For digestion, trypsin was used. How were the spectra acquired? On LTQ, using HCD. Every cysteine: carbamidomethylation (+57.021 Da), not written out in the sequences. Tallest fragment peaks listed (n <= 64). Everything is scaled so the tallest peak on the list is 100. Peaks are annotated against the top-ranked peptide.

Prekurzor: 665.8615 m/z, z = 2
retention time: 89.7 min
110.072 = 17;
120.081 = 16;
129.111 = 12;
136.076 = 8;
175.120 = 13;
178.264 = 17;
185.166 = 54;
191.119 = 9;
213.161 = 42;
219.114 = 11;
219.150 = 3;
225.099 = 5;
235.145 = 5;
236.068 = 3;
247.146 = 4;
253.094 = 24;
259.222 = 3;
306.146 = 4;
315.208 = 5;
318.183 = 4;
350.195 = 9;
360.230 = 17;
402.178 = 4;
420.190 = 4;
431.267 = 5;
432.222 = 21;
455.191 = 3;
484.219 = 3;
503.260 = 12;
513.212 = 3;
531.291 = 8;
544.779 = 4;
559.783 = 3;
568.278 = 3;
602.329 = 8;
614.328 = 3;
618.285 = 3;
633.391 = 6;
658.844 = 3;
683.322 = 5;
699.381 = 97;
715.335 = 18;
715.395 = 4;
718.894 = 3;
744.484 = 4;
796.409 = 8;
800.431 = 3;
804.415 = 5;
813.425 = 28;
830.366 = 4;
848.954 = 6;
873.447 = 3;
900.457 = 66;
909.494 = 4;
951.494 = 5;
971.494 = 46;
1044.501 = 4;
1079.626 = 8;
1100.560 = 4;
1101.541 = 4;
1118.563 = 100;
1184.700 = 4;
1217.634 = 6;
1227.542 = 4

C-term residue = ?
Arginine, symbol R.

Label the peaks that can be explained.
120.081 imm. F | 175.120 y1 | 185.166 a2 | 191.119 int FA-CO | 213.161 b2 | 219.114 int FA | 219.150 int VF-CO | 247.146 int VF | 306.146 int FAS | 318.183 int VFA | 350.195 y7++ | 360.230 b3 | 420.190 int FASN | 431.267 b4 | 432.222 y4 | 531.291 y5 | 559.783 y11++ | 602.329 y6 | 614.328 b6-H2O | 699.381 y7 | 800.431 b8 | 813.425 y8 | 900.457 y9 | 971.494 y10 | 1100.560 y11-H2O | 1101.541 y11-NH3 | 1118.563 y11 | 1217.634 y12

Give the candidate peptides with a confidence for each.
IVFASNPAVGAER, probability 99%

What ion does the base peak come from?
m/z 1118.563 is identified as y11, representing the last 11 residues (FASNPAVGAER), charge 1+.

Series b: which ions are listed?
b2, b3, b4 and b8.

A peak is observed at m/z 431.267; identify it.
m/z 431.267 corresponds to b4, i.e. the first 4 residues (IVFA), charge 1+.